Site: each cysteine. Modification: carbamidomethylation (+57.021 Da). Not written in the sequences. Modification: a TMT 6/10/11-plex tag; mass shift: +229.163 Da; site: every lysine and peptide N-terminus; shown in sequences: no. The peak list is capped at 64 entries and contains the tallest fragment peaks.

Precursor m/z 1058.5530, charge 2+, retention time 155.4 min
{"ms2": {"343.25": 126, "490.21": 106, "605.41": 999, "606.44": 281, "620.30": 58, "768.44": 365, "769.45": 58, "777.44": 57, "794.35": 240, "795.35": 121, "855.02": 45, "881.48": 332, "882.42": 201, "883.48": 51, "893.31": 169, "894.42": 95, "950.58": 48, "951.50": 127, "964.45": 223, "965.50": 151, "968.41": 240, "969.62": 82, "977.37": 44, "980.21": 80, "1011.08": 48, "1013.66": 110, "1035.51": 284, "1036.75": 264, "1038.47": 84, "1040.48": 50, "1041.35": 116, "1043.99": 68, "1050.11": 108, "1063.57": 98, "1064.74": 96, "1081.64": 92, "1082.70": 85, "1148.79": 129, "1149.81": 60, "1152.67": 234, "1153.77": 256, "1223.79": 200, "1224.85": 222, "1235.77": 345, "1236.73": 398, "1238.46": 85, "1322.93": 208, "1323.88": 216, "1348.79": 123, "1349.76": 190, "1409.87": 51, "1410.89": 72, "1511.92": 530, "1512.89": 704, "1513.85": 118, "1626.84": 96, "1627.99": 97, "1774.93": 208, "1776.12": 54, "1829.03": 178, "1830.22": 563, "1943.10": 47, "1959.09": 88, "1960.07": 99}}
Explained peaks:
m/z 620.30: y5
m/z 794.35: y7 +SS
m/z 893.31: y8 +V
m/z 964.45: y9 +A
m/z 1035.51: y10 +A
m/z 1148.79: y11 +L
m/z 1235.77: y12 +S
m/z 1348.79: y13 +I
m/z 1511.92: y14 +Y
m/z 1626.84: y15 +D
m/z 343.25: b1 +L
m/z 490.21: b2 +F
m/z 605.41: b3 +D
m/z 768.44: b4 +Y
m/z 881.48: b5 +I
m/z 968.41: b6 +S
m/z 1081.64: b7 +L
m/z 1152.67: b8 +A
m/z 1223.79: b9 +A
m/z 1322.93: b10 +V
m/z 1409.87: b11 +S
m/z 1829.03: b15
m/z 777.44: y7-NH3
m/z 950.58: b6-H2O
m/z 1063.57: b7-H2O
m/z 606.44: b3 M+1
m/z 769.45: b4 M+1
m/z 795.35: y7 M+1
m/z 882.42: b5 M+1
m/z 894.42: y8 M+1
m/z 965.50: y9 M+1
m/z 1149.81: y11 M+1
m/z 1323.88: b10 M+1
m/z 1627.99: y15 M+1
Match: LFDYISLAAVSSGCDIR
Reliability: confident
Modifications: only the fixed ones
Formula: C91[13C]4H151N22[15N]O29S
Calculated mass: 2115.0873 Da
Share of listed intensity explained: 60%
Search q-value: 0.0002
Source protein: EGF-like domain-containing protein (PAPYR_5067, A0ABQ8UM10)
Protein's organism: Paratrimastix pyriformis
Neutral mass: 2115.091 Da
Residues whose order the peaks leave open: G13-D15, I16-R17

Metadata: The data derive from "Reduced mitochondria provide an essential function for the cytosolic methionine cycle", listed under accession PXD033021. The sample is from Paratrimastix pyriformis. Sample conditions: material: cells; tmt channels: differential centrifugation subcellular fractions (LOPIT). Digestion enzyme: trypsin. Instrument: Orbitrap Fusion, CID. MS2 resolution: low (0.5 m/z tolerance).